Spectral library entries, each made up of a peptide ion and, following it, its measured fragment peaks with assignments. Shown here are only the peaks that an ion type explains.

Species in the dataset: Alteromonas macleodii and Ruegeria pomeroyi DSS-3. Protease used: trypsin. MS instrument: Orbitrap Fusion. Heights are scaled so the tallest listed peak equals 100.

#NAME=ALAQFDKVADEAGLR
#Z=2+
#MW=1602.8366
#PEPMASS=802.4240
ProductMz	rel. int. %	assignment
157.133	56	a2+
158.093	7	y1-NH3+
171.113	7	internal VA
175.119	40	y1+
185.128	100	b2+
200.103	48	internal AQ
244.129	10	internal DK
256.165	44	b3+
313.186	10	internal LAQ
328.198	7	y3-NH3+
345.226	11	y3+
384.223	21	b4+
416.262	36	y4+
462.197	13	internal AQFD
479.770	9	y9++
503.295	7	a5+
531.293	9	b5+
545.305	69	y5+
610.817	13	y11++
646.319	7	b6+
660.329	24	y6+
665.841	14	y12-H2O++
666.336	27	y12-NH3++
674.844	14	y12++
710.364	53	y13++
731.367	98	y7+
766.907	10	y14++
830.436	78	y8+
873.479	14	b8+
958.531	64	y9+
1059.543	10	b10+
1073.558	80	y10+
1220.626	85	y11+
1331.659	10	y12-NH3+
1348.688	22	y12+
1419.718	24	y13+
$$$$
Estimated confidence: high, 99%

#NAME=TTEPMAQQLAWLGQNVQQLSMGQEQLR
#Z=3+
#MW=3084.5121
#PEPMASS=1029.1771
ProductMz	rel. int. %	assignment
159.091	35	imm. W
175.119	32	y1+
185.092	24	b2-H2O+
186.086	11	internal GQ
228.134	8	internal VQ
229.099	8	internal PM
242.149	8	internal QL
257.124	10	internal QQ
288.202	10	y2+
314.134	14	b3-H2O+
399.196	12	internal GQNV
416.262	30	y3+
428.195	18	internal PMAQ
545.304	23	y4+
556.252	13	internal PMAQQ
650.326	10	y11-H2O++
669.336	14	internal PMAQQL
673.360	11	y5+
730.381	64	y6+
861.423	39	y7+
930.437	9	y8-H2O+
948.454	100	y8+
1053.503	8	b10-H2O+
1061.539	54	y9+
1071.509	20	b10+
1172.578	10	y10-NH3+
1189.594	47	y10+
1300.638	18	y11-NH3+
1317.655	53	y11+
1416.718	16	y12+
$$$$
Estimated confidence: high, 99%

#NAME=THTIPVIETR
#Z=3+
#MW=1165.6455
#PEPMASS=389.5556
ProductMz	rel. int. %	assignment
158.092	24	y1-NH3+
175.119	59	y1+
239.114	53	b2+
259.140	18	y2-NH3+
276.167	88	y2+
322.151	48	b3-H2O+
340.161	42	b3+
387.199	18	y3-H2O+
405.208	70	y3+
435.235	54	b4-H2O+
453.246	61	b4+
518.293	100	y4+
550.298	10	b5+
617.361	15	y5+
$$$$
Estimated confidence: high, 99%